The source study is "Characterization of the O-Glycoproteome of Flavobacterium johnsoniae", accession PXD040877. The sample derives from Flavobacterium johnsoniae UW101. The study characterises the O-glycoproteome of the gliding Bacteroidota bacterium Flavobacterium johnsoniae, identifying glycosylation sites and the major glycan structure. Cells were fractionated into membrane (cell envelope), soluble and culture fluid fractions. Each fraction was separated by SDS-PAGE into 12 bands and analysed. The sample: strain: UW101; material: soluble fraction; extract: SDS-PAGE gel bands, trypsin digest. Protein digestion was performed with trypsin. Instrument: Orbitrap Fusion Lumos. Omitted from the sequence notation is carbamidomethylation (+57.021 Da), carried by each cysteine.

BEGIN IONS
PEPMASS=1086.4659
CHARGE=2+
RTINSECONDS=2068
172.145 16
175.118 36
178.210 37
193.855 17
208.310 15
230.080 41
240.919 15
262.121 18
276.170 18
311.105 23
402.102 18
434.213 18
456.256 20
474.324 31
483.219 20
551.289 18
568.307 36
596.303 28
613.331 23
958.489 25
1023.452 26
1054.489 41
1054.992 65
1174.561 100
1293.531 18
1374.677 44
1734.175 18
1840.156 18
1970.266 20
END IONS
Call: YM(ox)EDENSISEEEINNALR
Probability correct: 0.90
Other possibilities: none
Molecular formula: C88H138N24O38S; Monoisotopic mass: 2170.9325 Da; Intensity explained: 30%; From protein: Elongation factor G (fusA, A5FMY3); Location: 241-258; Taxon: Flavobacterium johnsoniae; Residues whose order the peaks leave open: Y1-M2, E3-N6, S7-I8, S9-E10, E11-L17
Interpreted peaks: y(1) (175.12) | y(8) (958.49) | y(10) (1174.56) | y(12) (1374.68) | b(2) (311.11) | y(4)-NH3 (456.26)